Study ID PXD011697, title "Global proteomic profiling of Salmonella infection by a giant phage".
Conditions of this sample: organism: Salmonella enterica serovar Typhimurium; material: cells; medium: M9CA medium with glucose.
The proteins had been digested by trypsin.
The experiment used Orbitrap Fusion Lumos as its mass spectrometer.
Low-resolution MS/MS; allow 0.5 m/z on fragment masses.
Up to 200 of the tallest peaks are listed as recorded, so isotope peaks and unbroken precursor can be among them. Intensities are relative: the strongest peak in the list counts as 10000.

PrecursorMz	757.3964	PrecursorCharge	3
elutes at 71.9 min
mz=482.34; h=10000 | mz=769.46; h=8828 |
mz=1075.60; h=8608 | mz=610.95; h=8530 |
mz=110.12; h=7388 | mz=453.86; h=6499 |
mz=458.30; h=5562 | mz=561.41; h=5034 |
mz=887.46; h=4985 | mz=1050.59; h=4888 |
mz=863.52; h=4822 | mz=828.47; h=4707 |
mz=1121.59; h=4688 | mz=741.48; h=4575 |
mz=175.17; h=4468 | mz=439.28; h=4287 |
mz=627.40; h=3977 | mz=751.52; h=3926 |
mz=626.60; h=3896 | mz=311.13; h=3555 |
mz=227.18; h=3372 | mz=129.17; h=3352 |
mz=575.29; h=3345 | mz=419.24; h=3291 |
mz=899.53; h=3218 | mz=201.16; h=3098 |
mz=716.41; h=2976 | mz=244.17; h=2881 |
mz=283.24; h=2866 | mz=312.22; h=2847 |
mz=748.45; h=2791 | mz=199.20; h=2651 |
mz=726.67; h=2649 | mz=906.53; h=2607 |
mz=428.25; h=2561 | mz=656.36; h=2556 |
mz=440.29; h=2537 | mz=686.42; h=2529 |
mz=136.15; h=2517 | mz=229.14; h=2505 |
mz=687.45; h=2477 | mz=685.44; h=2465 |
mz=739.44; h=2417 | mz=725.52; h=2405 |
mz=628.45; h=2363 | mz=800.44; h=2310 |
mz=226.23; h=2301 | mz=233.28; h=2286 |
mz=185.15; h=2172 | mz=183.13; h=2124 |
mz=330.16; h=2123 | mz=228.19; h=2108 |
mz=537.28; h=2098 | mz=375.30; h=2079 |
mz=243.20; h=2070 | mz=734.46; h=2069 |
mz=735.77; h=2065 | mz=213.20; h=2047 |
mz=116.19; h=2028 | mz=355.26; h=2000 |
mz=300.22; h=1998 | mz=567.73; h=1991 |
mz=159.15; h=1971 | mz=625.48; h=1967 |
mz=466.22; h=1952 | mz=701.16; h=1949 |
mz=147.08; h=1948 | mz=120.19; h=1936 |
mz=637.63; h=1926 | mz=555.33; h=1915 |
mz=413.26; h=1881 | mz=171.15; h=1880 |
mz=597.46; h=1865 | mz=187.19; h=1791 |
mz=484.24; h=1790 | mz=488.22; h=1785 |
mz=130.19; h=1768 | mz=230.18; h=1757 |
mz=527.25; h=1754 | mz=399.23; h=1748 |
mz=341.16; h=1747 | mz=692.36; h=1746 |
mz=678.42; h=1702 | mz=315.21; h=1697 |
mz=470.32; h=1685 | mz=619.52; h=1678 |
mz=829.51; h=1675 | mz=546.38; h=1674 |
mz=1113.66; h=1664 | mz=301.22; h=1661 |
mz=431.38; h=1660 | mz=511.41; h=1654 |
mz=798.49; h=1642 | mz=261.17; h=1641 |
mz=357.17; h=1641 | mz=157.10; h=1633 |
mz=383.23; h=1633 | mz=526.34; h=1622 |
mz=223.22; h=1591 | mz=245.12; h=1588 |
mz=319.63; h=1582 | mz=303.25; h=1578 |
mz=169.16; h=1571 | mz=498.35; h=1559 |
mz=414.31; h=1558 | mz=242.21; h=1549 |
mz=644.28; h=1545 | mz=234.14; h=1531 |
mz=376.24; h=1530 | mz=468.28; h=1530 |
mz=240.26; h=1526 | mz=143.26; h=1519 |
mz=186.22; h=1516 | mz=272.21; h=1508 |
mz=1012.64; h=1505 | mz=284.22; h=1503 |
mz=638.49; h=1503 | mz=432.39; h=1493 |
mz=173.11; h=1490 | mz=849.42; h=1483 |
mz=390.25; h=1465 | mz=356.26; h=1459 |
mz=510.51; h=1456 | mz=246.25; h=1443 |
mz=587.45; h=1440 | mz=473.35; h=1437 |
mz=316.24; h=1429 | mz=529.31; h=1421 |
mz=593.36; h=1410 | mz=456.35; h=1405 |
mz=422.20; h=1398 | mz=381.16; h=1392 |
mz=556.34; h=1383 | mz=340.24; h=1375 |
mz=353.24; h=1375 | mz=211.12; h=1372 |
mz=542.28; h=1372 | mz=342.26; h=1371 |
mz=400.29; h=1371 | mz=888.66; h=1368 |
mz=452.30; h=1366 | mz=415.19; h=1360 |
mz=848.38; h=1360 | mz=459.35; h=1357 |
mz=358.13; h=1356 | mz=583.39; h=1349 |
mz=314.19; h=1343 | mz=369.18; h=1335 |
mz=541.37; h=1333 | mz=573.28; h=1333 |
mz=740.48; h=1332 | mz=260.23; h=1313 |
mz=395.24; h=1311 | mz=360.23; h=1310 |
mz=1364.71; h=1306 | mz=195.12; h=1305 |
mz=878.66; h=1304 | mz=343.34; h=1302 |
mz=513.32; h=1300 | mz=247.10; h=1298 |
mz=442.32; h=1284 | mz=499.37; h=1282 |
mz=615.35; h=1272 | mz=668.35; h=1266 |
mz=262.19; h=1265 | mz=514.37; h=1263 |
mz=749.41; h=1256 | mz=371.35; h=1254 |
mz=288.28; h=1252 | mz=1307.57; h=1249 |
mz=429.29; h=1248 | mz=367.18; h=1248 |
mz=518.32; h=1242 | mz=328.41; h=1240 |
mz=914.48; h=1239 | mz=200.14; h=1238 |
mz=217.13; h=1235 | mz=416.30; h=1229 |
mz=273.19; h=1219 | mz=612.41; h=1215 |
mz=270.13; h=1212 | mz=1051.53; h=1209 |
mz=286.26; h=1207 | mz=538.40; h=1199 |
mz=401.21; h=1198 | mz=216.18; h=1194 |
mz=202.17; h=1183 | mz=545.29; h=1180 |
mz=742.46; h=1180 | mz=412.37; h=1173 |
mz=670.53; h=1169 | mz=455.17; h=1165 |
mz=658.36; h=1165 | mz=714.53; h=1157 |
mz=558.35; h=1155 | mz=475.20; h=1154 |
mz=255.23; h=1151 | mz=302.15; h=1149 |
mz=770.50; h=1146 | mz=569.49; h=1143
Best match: RGQNVTIHGWAYSINDGLLR (confident, 99%)
Modified residues: none | Molecular formula: C100H156N32O29 | Theoretical neutral mass: 2269.1716 Da | Intensity explained: 26% | Bonds covered: 14 of 19 | Precursor neutral mass: 2269.167 Da
Peaks accounted for: imm. H = 110.12 | a1 = 129.17 | imm. Y = 136.15 | y1-H2O = 157.10 | imm. W = 159.15 | y1 = 175.17 | y3++ = 201.16 | y2 = 288.28 | a3 = 314.19 | b8++ = 453.86 | y4 = 458.30 | y4 isotope = 459.35 | b9++ = 482.34 | b5-H2O = 537.28 | b5 = 555.33 | y10++ = 561.41 | y5 = 573.28 | b10++ = 575.29 | b11++ = 610.95 | b6 = 656.36 | b12++ = 692.36 | b7 = 769.46 | b7 isotope = 770.50 | y7 = 800.44 | b15++ or y15-H2O++ = 849.42 | y8 = 887.46 | b8 = 906.53 | y9 = 1050.59 | y9 isotope = 1051.53 | y10 = 1121.59 | y12 = 1364.71